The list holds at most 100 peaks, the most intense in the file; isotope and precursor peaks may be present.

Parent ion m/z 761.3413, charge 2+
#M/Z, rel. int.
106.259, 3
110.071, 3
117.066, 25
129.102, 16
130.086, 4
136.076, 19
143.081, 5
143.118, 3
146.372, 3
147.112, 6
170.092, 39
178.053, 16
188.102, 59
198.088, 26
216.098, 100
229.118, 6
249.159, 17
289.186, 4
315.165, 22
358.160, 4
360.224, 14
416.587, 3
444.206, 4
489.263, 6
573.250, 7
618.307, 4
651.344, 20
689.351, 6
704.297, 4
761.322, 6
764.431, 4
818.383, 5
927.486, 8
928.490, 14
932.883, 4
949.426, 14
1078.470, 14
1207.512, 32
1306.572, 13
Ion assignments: y1 at 147.112, y3 at 289.186, y4 at 360.224, y5 at 489.263, y6 at 618.307, y7 at 689.351, y8 at 818.383, y9 at 949.426, y10 at 1078.470, y11 at 1207.512, y12 at 1306.572, b2 at 216.098, b3 at 315.165, b4 at 444.206, b5 at 573.250, b6 at 704.297, y1-H2O at 129.102, y1-NH3 at 130.086, b2-H2O at 198.088, a1 at 117.066, a2 at 188.102, AA internal at 143.081, VE internal at 229.118, VEE internal at 358.160
Proposed peptides:
* (+57.02)-SAVEEMEAEEAAAK	70%

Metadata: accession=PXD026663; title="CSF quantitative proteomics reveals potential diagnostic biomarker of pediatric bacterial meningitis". The sample analysed here came from Homo sapiens. The sample: material: cerebrospinal fluid. For digestion, trypsin was used. Instrument of acquisition: Q Exactive. Charge deconvolution was applied to those fragments whose charge was readable.